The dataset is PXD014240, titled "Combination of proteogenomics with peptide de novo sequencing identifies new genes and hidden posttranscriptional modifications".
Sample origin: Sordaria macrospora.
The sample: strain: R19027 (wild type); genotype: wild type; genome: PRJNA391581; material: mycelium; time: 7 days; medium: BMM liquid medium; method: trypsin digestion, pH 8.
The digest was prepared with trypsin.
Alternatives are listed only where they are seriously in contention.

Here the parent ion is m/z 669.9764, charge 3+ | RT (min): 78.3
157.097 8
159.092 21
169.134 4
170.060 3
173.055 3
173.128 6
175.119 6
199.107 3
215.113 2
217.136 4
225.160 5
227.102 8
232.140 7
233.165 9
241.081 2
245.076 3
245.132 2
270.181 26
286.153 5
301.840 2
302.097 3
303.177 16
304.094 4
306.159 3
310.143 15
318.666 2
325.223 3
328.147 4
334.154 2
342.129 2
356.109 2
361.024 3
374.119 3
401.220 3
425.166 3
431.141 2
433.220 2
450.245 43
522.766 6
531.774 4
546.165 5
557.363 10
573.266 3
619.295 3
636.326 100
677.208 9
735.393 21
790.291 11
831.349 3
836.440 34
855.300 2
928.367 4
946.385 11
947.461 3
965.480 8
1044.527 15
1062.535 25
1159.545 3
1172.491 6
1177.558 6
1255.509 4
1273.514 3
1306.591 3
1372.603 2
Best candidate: GVLMGDEEDPETVWFAGR - firm, 99%
Formula: C88H130N22O30S; Calculated monoisotopic mass: 2006.9044 Da; Error: +1.5 ppm; Bond coverage: 15 of 17; Observed mass: 2006.907 Da
Matched peaks: 175.119 -> y(1), 232.140 -> y(2), 303.177 -> y(3), 450.245 -> y(4), 636.326 -> y(5), 318.666 -> y(5)(2+), 735.393 -> y(6), 836.440 -> y(7), 965.480 -> y(8), 1062.535 -> y(9), 531.774 -> y(9)(2+), 1177.558 -> y(10), 1306.591 -> y(11), 157.097 -> b(2), 270.181 -> b(3), 401.220 -> b(4), 573.266 -> b(6), 831.349 -> b(8), 946.385 -> b(9), 1172.491 -> b(11), 1273.514 -> b(12), 1372.603 -> b(13), 215.113 -> y(2)-17, 286.153 -> y(3)-17, 433.220 -> y(4)-17, 619.295 -> y(5)-17, 947.461 -> y(8)-18, 1044.527 -> y(9)-18, 522.766 -> y(9)-18(2+), 1159.545 -> y(10)-18, 928.367 -> b(9)-18, 1255.509 -> b(12)-18, 173.055 -> int GD, 199.107 -> int PE-28, 217.136 -> int LM-28, 227.102 -> int PE, 245.076 -> int DE, 245.132 -> int LM, 302.097 -> int GDE, 304.094 -> int MGD, 306.159 -> int WF-28, 328.147 -> int PET, 334.154 -> int WF, 342.129 -> int EDP, 356.109 -> int DEE-18, 374.119 -> int DEE, 431.141 -> int GDEE, 159.092 -> imm. W